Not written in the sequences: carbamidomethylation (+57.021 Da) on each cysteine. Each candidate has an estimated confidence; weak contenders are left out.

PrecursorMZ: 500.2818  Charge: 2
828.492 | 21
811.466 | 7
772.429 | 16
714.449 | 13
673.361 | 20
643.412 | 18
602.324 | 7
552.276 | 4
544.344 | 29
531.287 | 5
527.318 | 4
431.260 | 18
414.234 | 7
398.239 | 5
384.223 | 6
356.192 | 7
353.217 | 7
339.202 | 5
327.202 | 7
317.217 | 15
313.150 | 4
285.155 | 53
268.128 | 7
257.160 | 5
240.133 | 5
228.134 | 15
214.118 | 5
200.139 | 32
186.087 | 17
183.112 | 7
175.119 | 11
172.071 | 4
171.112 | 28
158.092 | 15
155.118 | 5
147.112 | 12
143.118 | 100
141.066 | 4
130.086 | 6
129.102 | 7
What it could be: {"NLVAAGLADR": "99%"}
Error: -1.8 ppm; Explained intensity: 24%; Precursor neutral mass: 998.549 Da
Peaks accounted for:
828.492 | 21 [?]
811.466 | 7 [?]
772.429 | 16 [y8]
714.449 | 13 [?]
673.361 | 20 [y7]
643.412 | 18 [?]
602.324 | 7 [y6]
552.276 | 4 [?]
544.344 | 29 [?]
531.287 | 5 [y5]
527.318 | 4 [?]
431.260 | 18 [?]
414.234 | 7 [?]
398.239 | 5 [b4]
384.223 | 6 [?]
356.192 | 7 [?]
353.217 | 7 [?]
339.202 | 5 [?]
327.202 | 7 [b3]
317.217 | 15 [?]
313.150 | 4 [?]
285.155 | 53 [?]
268.128 | 7 [?]
257.160 | 5 [?]
240.133 | 5 [?]
228.134 | 15 [b2]
214.118 | 5 [?]
200.139 | 32 [a2]
186.087 | 17 [?]
183.112 | 7 [?]
175.119 | 11 [y1]
172.071 | 4 [?]
171.112 | 28 [?]
158.092 | 15 [y1-NH3]
155.118 | 5 [?]
147.112 | 12 [?]
143.118 | 100 [?]
141.066 | 4 [?]
130.086 | 6 [?]
129.102 | 7 [?]

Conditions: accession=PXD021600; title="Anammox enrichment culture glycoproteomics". The study's record names Candidatus Kuenenia stuttgartensis and Candidatus Brocadia sapporoensis. Experimental condition: material: enrichment culture biomass. The enzyme used for digestion was trypsin. For these measurements the instrument was Q Exactive and fragmentation was done by HCD.